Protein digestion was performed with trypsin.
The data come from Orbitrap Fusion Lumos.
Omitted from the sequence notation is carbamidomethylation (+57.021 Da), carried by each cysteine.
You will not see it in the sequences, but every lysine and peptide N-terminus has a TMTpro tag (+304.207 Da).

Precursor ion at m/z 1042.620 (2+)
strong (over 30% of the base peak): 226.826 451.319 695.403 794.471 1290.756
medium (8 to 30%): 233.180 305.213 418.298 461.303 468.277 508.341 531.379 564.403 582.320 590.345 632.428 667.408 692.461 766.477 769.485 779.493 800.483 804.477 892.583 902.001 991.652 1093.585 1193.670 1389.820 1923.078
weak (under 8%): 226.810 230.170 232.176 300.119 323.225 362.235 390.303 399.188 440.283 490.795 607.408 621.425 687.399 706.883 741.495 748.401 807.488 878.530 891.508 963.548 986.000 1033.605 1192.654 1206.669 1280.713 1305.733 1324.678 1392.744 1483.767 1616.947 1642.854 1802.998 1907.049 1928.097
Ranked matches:
* YNLVPSDVISQIK: near certain
Modifications: only the fixed ones
Chemical formula: C83[13C]14H160N18[15N]4O27
Calculated monoisotopic mass: 2083.2174 Da
Intensity explained: 61%
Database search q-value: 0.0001
Annotated peaks:
- internal PSD, 300.119
- tag ion, 305.213
- internal VPSD, 399.188
- a1, 440.283
- y1, 451.319
- b1, 468.277
- y2, 564.403
- b2, 582.320
- a3, 667.408
- y3, 692.461
- b3, 695.403
- a4, 766.477
- y4, 779.493
- b4, 794.471
- y5, 892.583
- y6, 991.652
- parent-H2O++, 1033.605
- b7, 1093.585
- b8, 1192.654
- y9, 1290.756
- b9, 1305.733
- y10, 1389.820
- y12, 1616.947